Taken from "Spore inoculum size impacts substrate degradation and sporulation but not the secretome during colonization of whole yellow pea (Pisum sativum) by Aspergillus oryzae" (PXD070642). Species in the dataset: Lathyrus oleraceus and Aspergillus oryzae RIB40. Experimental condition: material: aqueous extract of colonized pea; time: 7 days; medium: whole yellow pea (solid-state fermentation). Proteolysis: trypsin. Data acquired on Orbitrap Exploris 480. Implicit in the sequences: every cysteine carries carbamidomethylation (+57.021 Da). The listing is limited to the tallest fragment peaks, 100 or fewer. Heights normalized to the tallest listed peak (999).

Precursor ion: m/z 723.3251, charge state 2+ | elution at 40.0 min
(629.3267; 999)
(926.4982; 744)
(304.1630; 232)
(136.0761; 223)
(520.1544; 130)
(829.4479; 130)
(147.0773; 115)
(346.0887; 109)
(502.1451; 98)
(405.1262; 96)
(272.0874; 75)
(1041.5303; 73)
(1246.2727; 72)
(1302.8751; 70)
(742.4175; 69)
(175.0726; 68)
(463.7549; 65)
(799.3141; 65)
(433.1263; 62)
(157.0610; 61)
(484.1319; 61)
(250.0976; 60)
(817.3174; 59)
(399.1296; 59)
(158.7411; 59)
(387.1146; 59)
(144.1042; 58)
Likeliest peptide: SSDDDPSIPLDER, confident
Chemical formula: C58H92N16O27
Cleavages seen: 7 of 12
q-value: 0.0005
Protein match: DNA, SC113 (AO090120000370, Q2U658)
Protein positions: 45-57
Species: Aspergillus oryzae
Observed mass: 1444.636 Da
Cleavage: one end was not made by the enzyme
Order taken from the database: P9-D11, E12-R13
Annotation: 304.1630 -> y2, 629.3267 -> y5, 742.4175 -> y6, 829.4479 -> y7, 926.4982 -> y8, 463.7549 -> y8 2+, 1041.5303 -> y9, 175.0726 -> b2, 405.1262 -> b4, 520.1544 -> b5, 817.3174 -> b8, 157.0610 -> b2-H2O, 272.0874 -> b3-H2O, 387.1146 -> b4-H2O, 502.1451 -> b5-H2O, 799.3141 -> b8-H2O, 147.0773 -> a2, 346.0887 -> internal-DDD